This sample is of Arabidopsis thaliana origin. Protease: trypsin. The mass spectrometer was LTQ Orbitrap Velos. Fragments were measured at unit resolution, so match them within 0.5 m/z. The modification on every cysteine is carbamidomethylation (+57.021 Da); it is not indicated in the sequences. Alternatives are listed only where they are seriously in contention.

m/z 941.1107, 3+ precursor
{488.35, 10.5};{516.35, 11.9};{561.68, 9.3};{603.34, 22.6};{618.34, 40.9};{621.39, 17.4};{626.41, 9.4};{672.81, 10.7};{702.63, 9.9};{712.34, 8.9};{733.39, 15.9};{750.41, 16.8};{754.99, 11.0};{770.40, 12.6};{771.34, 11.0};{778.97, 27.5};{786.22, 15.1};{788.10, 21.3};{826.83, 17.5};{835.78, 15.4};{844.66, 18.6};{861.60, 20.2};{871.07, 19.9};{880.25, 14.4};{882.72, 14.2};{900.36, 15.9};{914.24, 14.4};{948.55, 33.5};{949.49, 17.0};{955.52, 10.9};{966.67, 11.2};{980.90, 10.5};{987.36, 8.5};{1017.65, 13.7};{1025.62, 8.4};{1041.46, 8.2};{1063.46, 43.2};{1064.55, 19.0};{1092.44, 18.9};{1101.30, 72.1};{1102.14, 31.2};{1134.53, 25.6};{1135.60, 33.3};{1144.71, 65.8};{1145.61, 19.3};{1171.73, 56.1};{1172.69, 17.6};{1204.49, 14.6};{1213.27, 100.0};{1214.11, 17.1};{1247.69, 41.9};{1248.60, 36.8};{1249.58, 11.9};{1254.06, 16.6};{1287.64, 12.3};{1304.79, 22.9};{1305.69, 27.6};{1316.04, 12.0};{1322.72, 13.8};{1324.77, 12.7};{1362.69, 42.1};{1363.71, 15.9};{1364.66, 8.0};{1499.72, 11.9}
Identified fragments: y6+ at 618.34, y7+ +D at 733.39, y8+ +Q at 861.60, y9+ +S at 948.55, y10+ +D at 1063.46, y11+ +A at 1134.53, y12+ +L at 1247.69, y13+ +D at 1362.69, y14+ +H at 1499.72, y14++ at 750.41, y15++ +A at 786.22, y20++ at 1101.30, y21++ +S at 1144.71, y22++ +H at 1213.27, b6+ at 621.39, b9++ +PAW at 488.35, b11++ +FE at 626.41, b12+ +A at 1322.72, b14++ +HD at 788.10, b15++ +L at 844.66, b16++ +A at 880.25, b18++ +DS at 980.90, y21-H2O++ at 1135.60, b5-H2O+ at 516.35, b6-H2O+ at 603.34, b14-H2O++ at 778.97, y9+ isotope at 949.49, y10+ isotope at 1064.55, y13+ isotope at 1363.71
Possible sequences:
* [Acetyl]-IGIAHSPAWFEAHDLADSQDGASIDR, probability 0.85
Molecular formula: C123H181N35O42 | Calculated mass: 2820.3103 Da | Backbone bonds with an ion: 14 of 25 | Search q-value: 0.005 | Neutral mass: 2820.310 Da | Order not shown by the fragments: I1-A4, P7-W9, F10-E11, G21-R26